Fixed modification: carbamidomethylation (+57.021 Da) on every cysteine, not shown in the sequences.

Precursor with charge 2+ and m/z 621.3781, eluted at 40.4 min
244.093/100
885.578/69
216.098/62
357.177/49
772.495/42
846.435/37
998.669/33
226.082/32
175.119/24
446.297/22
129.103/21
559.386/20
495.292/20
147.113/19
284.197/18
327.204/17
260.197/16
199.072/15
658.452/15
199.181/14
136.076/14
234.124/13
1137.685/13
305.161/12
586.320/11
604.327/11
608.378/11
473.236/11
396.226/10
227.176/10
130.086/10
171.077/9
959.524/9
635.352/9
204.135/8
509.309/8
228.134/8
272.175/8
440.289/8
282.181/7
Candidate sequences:
#1 NEIINVLSVIK, 99%
PTMs: none; Molecular formula: C56H100N14O17; Precursor mass error: +2.1 ppm; Bonds covered: 8 of 10; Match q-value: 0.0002; Residues the ladder does not order: N1-E2, S8-V9
Assignments:
  129.103 y1-H2O+
  130.086 y1-NH3+
  147.113 y1+
  199.181 internal II-CO
  216.098 a2+
  226.082 b2-H2O+
  227.176 internal II
  228.134 internal IN
  244.093 b2+
  260.197 y2+
  327.204 internal INV
  357.177 b3+
  440.289 internal IINV
  446.297 y4+
  559.386 y5+
  658.452 y6+
  772.495 y7+
  885.578 y8+
  998.669 y9+
Probably mixed in: LGILPYLGPDGK [z=2] - y2+ 204.135, b3+ 284.197, y5+ 473.236, y6+ 586.320, y8+ 846.435, y9+ 959.524

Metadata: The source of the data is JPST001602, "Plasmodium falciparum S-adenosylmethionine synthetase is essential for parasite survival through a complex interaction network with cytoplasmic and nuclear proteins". Recorded for this sample: organism: Plasmodium falciparum; strain: NF54; extract: streptavidin pull-down of biotinylated proteins; method: nanoLC-MS/MS Orbitrap Exploris 480 DDA positive mode. The digesting enzyme was trypsin. Method used for fragmentation: HCD.